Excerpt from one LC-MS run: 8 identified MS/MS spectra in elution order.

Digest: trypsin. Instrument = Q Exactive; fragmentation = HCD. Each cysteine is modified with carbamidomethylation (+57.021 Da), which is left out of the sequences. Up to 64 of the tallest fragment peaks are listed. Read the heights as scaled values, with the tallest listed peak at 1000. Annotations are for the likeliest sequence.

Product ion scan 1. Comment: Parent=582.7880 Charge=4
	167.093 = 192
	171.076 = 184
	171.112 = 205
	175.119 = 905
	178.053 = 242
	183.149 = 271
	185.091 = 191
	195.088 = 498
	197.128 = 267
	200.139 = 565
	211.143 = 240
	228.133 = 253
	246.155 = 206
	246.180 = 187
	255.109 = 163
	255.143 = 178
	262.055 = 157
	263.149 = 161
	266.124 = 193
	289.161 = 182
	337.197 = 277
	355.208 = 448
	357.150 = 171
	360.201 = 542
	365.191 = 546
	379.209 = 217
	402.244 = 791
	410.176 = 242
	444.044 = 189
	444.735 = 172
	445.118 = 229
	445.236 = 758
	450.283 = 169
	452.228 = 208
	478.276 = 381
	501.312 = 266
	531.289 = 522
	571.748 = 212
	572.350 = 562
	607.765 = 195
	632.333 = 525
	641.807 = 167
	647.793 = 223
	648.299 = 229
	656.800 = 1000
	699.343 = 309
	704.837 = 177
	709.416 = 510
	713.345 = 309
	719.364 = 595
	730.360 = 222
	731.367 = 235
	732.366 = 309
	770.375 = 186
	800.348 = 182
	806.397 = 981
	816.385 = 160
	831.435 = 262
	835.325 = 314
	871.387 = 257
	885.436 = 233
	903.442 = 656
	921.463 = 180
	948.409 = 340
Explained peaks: y1 +R 175.119 | y2 +N 289.161 | y3 +L 402.244 | y4 +E 531.289 | y5 +T 632.333 | y6 +S 719.364 | y7 +S 806.397 | y8++ +P 452.228 | b2 +VA 171.112 | b3 +G 228.133 | b4 +H 365.191 | b5 +L 478.276 | b13++ 656.800 | b14++ +L 713.345 | y8-H2O 885.436 | b13-H2O++ 647.793 | a3 200.139 | a4 337.197 | a5 450.283 | internal-GH-CO 167.093 | internal-LP-CO 183.149 | internal-PS 185.091 | internal-GH 195.088 | internal-LP 211.143 | internal-AGH 266.124 | internal-AGHL 379.209 | internal-HGTN 410.176 | b13-H2O++ iso1 648.299
Peptide call: VAGHLACGHHGTNLPSSTELNR
Match probability: 0.99
Runners-up: none in contention
Theoretical neutral mass: 2327.1189 Da
Mass error: +1.7 ppm

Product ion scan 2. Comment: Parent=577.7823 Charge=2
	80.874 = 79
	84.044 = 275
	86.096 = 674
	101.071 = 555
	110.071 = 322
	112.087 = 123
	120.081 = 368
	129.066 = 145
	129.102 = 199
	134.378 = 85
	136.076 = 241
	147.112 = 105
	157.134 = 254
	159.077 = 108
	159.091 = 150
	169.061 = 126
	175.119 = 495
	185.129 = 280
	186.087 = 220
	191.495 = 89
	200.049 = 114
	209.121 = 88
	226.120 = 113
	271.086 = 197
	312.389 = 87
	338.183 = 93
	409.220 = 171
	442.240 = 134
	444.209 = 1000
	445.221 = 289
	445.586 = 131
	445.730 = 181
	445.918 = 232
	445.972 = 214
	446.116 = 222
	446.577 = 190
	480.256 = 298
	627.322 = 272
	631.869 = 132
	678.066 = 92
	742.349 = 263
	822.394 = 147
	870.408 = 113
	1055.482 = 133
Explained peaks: y1 +R 175.119 | y2 +Y 338.183 | y3 +A 409.220 | y4 +A 480.256 | y5 +F 627.322 | y6 +D 742.349 | y7 +Q 870.408 | y9 +GQ 1055.482 | a2 129.102 | Imm-Q-NH3 84.044 | Imm-Q 101.071 | Imm-R-NH3 112.087 | Imm-F 120.081 | Imm-Y 136.076
Peptide call: VGQQDFAAYR
Match probability: 0.99
Runners-up: none in contention
Theoretical neutral mass: 1153.5516 Da
Mass error: -1.4 ppm

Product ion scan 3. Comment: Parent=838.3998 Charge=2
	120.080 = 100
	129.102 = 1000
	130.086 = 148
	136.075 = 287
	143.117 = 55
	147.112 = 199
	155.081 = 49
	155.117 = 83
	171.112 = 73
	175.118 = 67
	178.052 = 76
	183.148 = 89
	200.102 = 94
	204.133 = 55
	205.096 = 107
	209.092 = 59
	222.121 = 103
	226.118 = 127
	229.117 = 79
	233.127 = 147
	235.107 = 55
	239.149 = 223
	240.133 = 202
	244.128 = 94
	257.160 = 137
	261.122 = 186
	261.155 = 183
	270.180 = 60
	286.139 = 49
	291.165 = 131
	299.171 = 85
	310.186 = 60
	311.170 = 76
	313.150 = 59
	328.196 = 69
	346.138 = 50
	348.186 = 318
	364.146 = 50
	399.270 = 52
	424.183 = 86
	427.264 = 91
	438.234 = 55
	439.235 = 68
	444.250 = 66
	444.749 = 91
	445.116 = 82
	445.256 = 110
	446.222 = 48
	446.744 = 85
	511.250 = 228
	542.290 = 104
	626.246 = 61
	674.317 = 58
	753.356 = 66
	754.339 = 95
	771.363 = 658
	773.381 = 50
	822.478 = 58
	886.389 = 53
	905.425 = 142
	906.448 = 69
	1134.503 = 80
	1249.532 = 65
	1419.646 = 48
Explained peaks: y1 +K 147.112 | y2 +N 261.155 | y3 +S 348.186 | y4 +Y 511.250 | y5 +Y 674.317 | y6 +P 771.363 | y7 +D 886.389 | y9 +FT 1134.503 | y10 +D 1249.532 | y12 +AV 1419.646 | b2 +KQ 257.160 | b3 +A 328.196 | b4 +V 427.264 | b5 +D 542.290 | b8 +FTD 905.425 | y1-H2O 129.102 | y1-NH3 130.086 | y2-NH3 244.128 | y6-H2O 753.356 | y6-NH3 754.339 | b2-H2O 239.149 | b2-NH3 240.133 | b3-H2O 310.186 | b3-NH3 311.170 | b7-NH3 773.381 | a4 399.270 | internal-AV-CO 143.117 | internal-AV 171.112 | internal-QA 200.102 | internal-PY-CO 233.127 | internal-PY 261.122 | internal-AVD 286.139 | internal-QAV 299.171 | internal-DFT-H2O 346.138 | internal-DFT 364.146 | internal-PYY 424.183 | Imm-F 120.080 | Imm-Y 136.075
Peptide call: KQAVDFTDPYYSNK
Match probability: 0.99
Runners-up: none in contention
Theoretical neutral mass: 1674.7890 Da
Mass error: -2.3 ppm

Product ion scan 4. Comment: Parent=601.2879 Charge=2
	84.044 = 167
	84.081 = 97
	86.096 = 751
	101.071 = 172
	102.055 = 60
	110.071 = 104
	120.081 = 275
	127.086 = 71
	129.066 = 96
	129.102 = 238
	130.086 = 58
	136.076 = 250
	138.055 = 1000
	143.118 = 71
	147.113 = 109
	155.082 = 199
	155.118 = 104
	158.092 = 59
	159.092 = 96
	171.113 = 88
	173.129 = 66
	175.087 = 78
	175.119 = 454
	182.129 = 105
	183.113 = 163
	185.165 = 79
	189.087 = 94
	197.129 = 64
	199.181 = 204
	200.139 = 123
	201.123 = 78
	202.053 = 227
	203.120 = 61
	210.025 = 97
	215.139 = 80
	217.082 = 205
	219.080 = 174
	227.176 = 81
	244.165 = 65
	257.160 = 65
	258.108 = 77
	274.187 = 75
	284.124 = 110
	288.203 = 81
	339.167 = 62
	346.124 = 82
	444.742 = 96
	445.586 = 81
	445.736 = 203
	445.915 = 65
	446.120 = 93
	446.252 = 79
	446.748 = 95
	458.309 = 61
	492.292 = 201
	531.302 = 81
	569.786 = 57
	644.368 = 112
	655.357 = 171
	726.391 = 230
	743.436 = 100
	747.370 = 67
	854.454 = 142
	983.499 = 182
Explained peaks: y1 +R 175.119 | y2 +L 288.203 | y4 +GF 492.292 | y5 +Y 655.357 | y6 +A 726.391 | y7 +Q 854.454 | y8 +E 983.499 | b2 +AM(ox) 219.080 | y1-NH3 158.092 | b2-CH4SO 155.082 | b3-CH4SO 284.124 | Imm-E-H2O 84.044 | Imm-L/I 86.096 | Imm-Q 101.071 | Imm-E 102.055 | Imm-F 120.081 | Imm-Y 136.076
Peptide call: AM(ox)EQAYGFLR
Match probability: 0.99
Runners-up: none in contention
Theoretical neutral mass: 1200.5597 Da
Mass error: +1.2 ppm

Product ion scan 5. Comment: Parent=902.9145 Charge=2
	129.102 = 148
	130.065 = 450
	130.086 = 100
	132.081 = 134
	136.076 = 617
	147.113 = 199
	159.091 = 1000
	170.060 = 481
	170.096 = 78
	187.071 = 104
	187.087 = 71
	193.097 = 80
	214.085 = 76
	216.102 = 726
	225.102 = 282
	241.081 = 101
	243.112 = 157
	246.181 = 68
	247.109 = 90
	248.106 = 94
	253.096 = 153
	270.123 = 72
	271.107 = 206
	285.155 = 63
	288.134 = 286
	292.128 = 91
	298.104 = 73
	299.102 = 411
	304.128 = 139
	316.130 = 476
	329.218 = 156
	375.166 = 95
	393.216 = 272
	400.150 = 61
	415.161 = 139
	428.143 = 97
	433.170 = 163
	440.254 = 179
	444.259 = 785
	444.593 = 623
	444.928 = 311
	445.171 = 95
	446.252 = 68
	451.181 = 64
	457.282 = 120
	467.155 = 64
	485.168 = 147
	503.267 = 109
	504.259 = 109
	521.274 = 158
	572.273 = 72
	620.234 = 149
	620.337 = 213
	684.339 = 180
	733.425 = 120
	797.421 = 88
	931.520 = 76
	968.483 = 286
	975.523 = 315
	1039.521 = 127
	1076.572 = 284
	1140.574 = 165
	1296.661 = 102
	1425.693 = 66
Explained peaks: y1 +K 147.113 | y2 +V 246.181 | y3 +M(ox) 393.216 | y4 +Q 521.274 | y5 +Y 684.339 | y6 +L 797.421 | y8 +GN 968.483 | y9 +A 1039.521 | y10 +T 1140.574 | b2 +WE 316.130 | b3 +E 445.171 | y1-H2O 129.102 | y1-NH3 130.086 | y3-CH4SO 329.218 | y4-H2O 503.267 | y5-CH4SO 620.337 | y6-CH4SO 733.425 | y9-CH4SO 975.523 | y10-CH4SO 1076.572 | y12-CH4SO 1296.661 | y13-CH4SO 1425.693 | a2 288.134 | internal-GNL 285.155 | internal-EGYT 451.181 | Imm-Y 136.076 | Imm-W 159.091
Peptide call: WEEGYTAGNLYQM(ox)VK
Match probability: 0.99
Runners-up: none in contention
Theoretical neutral mass: 1803.8138 Da
Mass error: +0.4 ppm

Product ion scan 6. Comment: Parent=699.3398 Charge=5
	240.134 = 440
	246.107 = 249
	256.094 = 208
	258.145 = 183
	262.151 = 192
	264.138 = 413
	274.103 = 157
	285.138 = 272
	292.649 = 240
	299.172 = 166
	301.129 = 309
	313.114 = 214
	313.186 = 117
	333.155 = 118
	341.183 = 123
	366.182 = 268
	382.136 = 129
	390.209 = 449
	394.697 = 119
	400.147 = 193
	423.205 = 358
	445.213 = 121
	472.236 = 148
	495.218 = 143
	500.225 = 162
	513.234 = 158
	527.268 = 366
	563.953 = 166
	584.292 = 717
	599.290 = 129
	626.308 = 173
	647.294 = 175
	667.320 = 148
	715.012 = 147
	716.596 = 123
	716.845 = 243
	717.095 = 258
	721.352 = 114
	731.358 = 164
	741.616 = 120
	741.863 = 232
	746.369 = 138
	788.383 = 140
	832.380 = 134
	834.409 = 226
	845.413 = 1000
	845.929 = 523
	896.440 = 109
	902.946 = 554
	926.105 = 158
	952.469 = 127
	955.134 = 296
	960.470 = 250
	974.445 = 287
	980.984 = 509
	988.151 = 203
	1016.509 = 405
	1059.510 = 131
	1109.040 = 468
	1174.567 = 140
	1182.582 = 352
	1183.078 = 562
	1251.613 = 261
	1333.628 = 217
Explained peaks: y2 +SR 262.151 | y3 +Q 390.209 | y4 +H 527.268 | y4++ 264.138 | y5 +G 584.292 | y5++ 292.649 | y6 +F 731.358 | y6++ 366.182 | y7 +G 788.383 | y7++ 394.697 | y8 +G 845.413 | y8++ 423.205 | y9 +E 974.445 | y12+++ +PYV 445.213 | y15+++ +SLR 563.953 | y16++ +D 902.946 | y17++ +V 952.469 | y18++ +G 980.984 | y19++ +A 1016.509 | y21++ +GQ 1109.040 | y22++ +F 1182.582 | y23+++ +H 834.409 | y26+++ +AQY 955.134 | y27+++ +V 988.151 | b3 +GDT 274.103 | b13 1333.628 | b13++ 667.320 | b3-H2O 256.094 | b4-H2O 313.114 | b5-H2O 400.147 | b6-H2O 513.234 | b24-NH3++ 1251.613 | a3 246.107 | internal-GSL-H2O 240.134 | internal-GSL 258.145 | internal-VAQ 299.172 | internal-YH 301.129 | internal-FGQ 333.155 | internal-AQYH 500.225 | y22++ iso1 1183.078
Peptide call: GDTGSLVAQYHFGQAGVDSLRPYVEGGFGHQSR
Match probability: 0.99
Runners-up: none in contention
Theoretical neutral mass: 3491.6607 Da
Mass error: +0.6 ppm

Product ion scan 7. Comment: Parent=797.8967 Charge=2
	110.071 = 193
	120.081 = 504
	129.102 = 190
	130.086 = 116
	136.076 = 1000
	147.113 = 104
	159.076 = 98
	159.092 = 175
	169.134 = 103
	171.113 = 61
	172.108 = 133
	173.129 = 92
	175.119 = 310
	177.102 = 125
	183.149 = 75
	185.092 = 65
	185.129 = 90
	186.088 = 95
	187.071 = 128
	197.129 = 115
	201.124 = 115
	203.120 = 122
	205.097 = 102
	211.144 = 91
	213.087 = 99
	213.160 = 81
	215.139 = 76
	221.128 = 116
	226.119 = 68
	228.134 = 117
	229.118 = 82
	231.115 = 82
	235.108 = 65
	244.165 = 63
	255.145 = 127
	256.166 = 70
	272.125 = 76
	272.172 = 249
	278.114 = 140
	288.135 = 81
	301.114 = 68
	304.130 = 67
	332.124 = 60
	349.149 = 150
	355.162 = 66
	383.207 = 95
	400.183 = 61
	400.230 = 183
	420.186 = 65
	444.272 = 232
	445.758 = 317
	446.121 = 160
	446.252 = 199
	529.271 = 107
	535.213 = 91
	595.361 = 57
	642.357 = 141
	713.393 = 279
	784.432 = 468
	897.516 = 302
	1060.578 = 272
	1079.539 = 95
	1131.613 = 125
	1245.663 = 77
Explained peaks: y1 +R 175.119 | y2 +P 272.172 | y3 +Q 400.230 | y4 +E 529.271 | y5 +L 642.357 | y6 +A 713.393 | y7 +A 784.432 | y8 +L 897.516 | y9 +Y 1060.578 | y10 +A 1131.613 | y11 +N 1245.663 | b2 +DA 187.071 | b5 +YNA 535.213 | y2-NH3 255.145 | y3-NH3 383.207 | b3-H2O 332.124 | a2 159.076 | internal-LA 185.129 | internal-NA 186.088 | internal-QP 226.119 | internal-AY 235.108 | internal-LAA 256.166 | internal-YN 278.114 | internal-AYN 349.149 | internal-EQP 355.162 | internal-AYNA 420.186 | Imm-Y 136.076
Peptide call: DAYNAYLAALEQPR
Match probability: 0.99
Runners-up: none in contention
Theoretical neutral mass: 1593.7787 Da
Mass error: +0.1 ppm

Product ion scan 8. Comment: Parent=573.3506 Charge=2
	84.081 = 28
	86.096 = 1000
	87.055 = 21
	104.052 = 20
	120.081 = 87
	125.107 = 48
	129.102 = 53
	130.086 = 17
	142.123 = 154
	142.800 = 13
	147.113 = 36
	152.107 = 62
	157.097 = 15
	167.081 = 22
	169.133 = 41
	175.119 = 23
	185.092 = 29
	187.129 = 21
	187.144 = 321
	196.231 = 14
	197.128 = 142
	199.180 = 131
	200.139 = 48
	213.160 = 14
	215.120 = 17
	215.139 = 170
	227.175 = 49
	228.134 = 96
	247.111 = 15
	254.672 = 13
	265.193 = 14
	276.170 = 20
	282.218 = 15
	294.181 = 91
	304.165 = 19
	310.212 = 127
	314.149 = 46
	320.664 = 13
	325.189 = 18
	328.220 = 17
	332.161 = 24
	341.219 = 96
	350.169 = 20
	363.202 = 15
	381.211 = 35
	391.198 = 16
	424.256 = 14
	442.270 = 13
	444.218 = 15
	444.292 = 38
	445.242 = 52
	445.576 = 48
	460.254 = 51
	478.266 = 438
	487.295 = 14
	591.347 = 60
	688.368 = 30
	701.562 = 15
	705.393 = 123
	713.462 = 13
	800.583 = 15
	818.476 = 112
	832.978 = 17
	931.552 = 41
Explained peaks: y1 +K 147.113 | y2 +F 294.181 | y3 +S 381.211 | y4 +P 478.266 | y5 +L 591.347 | y6 +N 705.393 | y7 +I 818.476 | y8 +I 931.552 | b2 +LT 215.139 | b3 +I 328.220 | y1-H2O 129.102 | y1-NH3 130.086 | y2-H2O 276.170 | y3-H2O 363.202 | y4-H2O 460.254 | y6-NH3 688.368 | b2-H2O 197.128 | b3-H2O 310.212 | a2 187.144 | internal-PS-CO 157.097 | internal-PS-H2O 167.081 | internal-PS 185.092 | internal-II-CO 199.180 | internal-IN-CO 200.139 | internal-II 227.175 | internal-IN 228.134 | internal-PSF-H2O 314.149 | internal-NLP 325.189 | internal-PSF 332.161 | internal-IIN 341.219 | internal-LPSF 445.242 | Imm-K-NH3 84.081 | Imm-L/I 86.096 | Imm-N 87.055 | Imm-F 120.081
Peptide call: LTIINLPSFK
Match probability: 0.99
Runners-up: none in contention
Theoretical neutral mass: 1144.6856 Da
Mass error: +0.9 ppm